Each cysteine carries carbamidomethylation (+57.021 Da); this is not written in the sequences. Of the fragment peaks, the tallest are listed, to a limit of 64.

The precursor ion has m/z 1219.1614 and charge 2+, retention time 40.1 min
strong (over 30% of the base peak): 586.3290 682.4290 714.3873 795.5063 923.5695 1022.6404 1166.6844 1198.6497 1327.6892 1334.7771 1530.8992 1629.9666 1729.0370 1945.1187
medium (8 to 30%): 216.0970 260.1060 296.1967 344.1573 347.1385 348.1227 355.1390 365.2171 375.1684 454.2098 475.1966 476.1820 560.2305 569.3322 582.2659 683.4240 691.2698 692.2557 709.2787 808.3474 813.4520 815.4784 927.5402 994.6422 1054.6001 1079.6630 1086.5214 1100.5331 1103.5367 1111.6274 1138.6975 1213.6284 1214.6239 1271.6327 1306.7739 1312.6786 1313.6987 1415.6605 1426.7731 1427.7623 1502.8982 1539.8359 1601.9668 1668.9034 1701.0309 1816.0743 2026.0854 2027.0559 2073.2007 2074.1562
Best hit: IIRDAILQVGSPAPVVVSEGANTM
Assignment confidence: 99%
Modified residues: none
Formula: C106H181N29O34S
Error: +1.5 ppm
Cleavages seen: 14 of 23
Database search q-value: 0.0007
Specificity: one end was not made by the enzyme
Labelled peaks: 216.0970 = NT internal, 296.1967 = PVV internal, 344.1573 = GANT internal, 347.1385 = y3-H2O, 348.1227 = y3-NH3, 365.2171 = PAPV internal, 475.1966 = y5-H2O, 476.1820 = y5-NH3, 569.3322 = b5, 682.4290 = b6, 691.2698 = y7-H2O, 692.2557 = y7-NH3, 709.2787 = y7, 795.5063 = b7, 808.3474 = y8, 815.4784 = b16^2+, 923.5695 = b8, 994.6422 = a9, 1022.6404 = b9, 1079.6630 = b10, 1086.5214 = y11-NH3, 1103.5367 = y11, 1138.6975 = a11, 1166.6844 = b11, 1271.6327 = y13, 1334.7771 = b13, 1415.6605 = y15, 1502.8982 = a15, 1530.8992 = b15, 1601.9668 = a16, 1629.9666 = b16, 1701.0309 = a17, 1729.0370 = b17, 1816.0743 = b18, 1945.1187 = b19, 2073.2007 = b21

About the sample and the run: The biological source of the sample is Nicotiana benthamiana. The proteins underwent trypsin digestion. MS2 spectra: HCD, acquired on Q Exactive.